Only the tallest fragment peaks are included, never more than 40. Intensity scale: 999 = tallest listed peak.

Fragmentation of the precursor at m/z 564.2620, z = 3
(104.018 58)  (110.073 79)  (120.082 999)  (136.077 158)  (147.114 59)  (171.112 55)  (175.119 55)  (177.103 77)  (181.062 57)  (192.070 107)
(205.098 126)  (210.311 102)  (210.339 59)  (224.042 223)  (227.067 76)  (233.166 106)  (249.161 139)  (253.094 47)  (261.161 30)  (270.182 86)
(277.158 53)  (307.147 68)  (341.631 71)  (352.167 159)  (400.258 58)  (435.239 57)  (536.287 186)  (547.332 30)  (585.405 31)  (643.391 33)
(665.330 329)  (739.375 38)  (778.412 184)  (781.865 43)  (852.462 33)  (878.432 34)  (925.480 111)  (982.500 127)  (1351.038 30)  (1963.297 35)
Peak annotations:
imm(F)	120.082
imm(H)	110.073
b2-NH3	227.067
b6-H2O^2	341.631
y1	147.114
y4	400.258
y14^2	781.865
y8	878.432
y5	547.332
Best hit: QDGFDHLTDDFGPVK
Est. probability: 0.90
Modified residues: none
Share of listed intensity explained: 33%
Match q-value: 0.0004
Measured neutral mass: 1689.764 Da

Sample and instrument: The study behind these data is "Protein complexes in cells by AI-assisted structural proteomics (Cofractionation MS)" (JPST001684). Sample: Bacillus subtilis subsp. subtilis str. 168. Protein cleavage by trypsin. Which instrument? Q Exactive.